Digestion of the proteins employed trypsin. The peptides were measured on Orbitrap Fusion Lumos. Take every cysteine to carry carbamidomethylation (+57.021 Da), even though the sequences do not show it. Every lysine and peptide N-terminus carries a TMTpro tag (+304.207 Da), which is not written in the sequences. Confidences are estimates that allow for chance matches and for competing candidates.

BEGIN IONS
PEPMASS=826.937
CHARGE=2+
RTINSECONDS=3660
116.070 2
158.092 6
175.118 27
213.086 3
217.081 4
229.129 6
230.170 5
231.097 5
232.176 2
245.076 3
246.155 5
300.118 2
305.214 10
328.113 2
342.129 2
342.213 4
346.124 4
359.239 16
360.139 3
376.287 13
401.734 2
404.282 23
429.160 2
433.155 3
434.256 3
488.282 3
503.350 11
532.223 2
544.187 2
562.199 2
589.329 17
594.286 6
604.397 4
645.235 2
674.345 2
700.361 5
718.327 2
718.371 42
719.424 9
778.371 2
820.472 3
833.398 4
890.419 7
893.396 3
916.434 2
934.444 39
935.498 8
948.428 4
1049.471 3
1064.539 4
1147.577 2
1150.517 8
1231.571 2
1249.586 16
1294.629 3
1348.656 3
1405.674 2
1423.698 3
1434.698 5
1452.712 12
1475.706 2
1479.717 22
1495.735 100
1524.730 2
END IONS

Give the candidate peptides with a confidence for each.
VVTDTDETELAR
Assignment confidence: 99%

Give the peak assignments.
  175.118 y1+
  246.155 y2+
  359.239 y3+
  488.282 y4+
  589.329 y5+
  718.371 y6+
  833.398 y7+
  934.444 y8+
  1049.471 y9+
  1150.517 y10+
  1249.586 y11+
  404.282 b1+
  503.350 b2+
  604.397 b3+
  719.424 b4+
  820.472 b5+
  935.498 b6+
  1064.539 b7+
  1294.629 b9+
  158.092 y1-NH3+
  229.129 y2-NH3+
  342.213 y3-NH3+
  700.361 y6-H2O+
  916.434 y8-H2O+
  1231.571 y11-H2O+
  1147.577 b8-H2O+
  376.287 a1+
  213.086 int(ET-H2O)
  217.081 int(TD)
  231.097 int(ET)
  245.076 int(DE)
  328.113 int(TDE-H2O)
  342.129 int(ETE-H2O)
  346.124 int(TDE)
  360.139 int(ETE)
  433.155 int(TDTD)
  305.214 tag ion

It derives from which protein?
Eukaryotic translation initiation factor 2 subunit 1 (Eif2s1, Q6ZWX6), residues 277 to 288.

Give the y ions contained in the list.
y1, y2, y3, y4, y5, y6, y7, y8, y9, y10 and y11.